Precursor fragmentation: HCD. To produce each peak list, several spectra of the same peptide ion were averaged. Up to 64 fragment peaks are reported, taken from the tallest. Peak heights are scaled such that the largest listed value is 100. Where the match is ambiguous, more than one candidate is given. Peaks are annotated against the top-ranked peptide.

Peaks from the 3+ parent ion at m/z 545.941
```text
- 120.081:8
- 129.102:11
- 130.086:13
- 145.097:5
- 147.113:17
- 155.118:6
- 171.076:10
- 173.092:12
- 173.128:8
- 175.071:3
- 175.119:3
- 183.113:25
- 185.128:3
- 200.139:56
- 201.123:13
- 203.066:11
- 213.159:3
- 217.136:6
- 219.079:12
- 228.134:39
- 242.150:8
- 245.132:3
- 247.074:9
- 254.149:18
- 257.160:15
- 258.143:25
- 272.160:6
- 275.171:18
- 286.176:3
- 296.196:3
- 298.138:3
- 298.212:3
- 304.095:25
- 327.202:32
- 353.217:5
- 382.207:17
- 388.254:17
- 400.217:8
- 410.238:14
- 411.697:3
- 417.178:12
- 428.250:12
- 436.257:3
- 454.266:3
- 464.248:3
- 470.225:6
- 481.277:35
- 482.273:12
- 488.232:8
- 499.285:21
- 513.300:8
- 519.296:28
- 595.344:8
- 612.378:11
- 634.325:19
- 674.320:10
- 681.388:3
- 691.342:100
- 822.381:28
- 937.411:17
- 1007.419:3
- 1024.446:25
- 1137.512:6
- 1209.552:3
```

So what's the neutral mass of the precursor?
The neutral mass is 1634.801 Da, from (m/z − 1.00728) × 3.

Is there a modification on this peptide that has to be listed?
No, none to report.

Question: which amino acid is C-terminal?
Residue: lysine (K).

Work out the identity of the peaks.
147.113 y1 +K
275.171 y2 +Q
388.254 y3 +L
519.296 y4 +M
634.325 y5 +D
691.342 y6 +G
822.381 y7 +M
411.697 y7^2
937.411 y8 +D
1024.446 y9 +S
1137.512 y10 +L
470.225 y13^3 +VTA
228.134 b2 +NL
327.202 b3 +V
428.250 b4 +T
499.285 b5 +A
612.378 b6 +L
129.102 y1-H2O
130.086 y1-NH3
257.160 y2-H2O
258.143 y2-NH3
674.320 y6-NH3
1007.419 y9-NH3
410.238 b4-H2O
481.277 b5-H2O
595.344 b6-NH3
681.388 b7-H2O
200.139 a2
145.097 int(TA-CO)
173.092 int(TA)
173.128 int(VT-CO)
175.071 int(SD-CO)
183.113 int(VT-H2O)
185.128 int(AL)
201.123 int(VT)
203.066 int(SD)
213.159 int(LV)
217.136 int(ML-CO)
219.079 int(DM-CO)
242.150 int(LQ)
245.132 int(ML)
247.074 int(DM)
254.149 int(VTA-H2O)
272.160 int(VTA)
286.176 int(TAL)
304.095 int(DMG)
417.178 int(GDML)
482.273 b5-H2O iso1

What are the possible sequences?
NLVTALSDMGDMLQK [confident, 99%]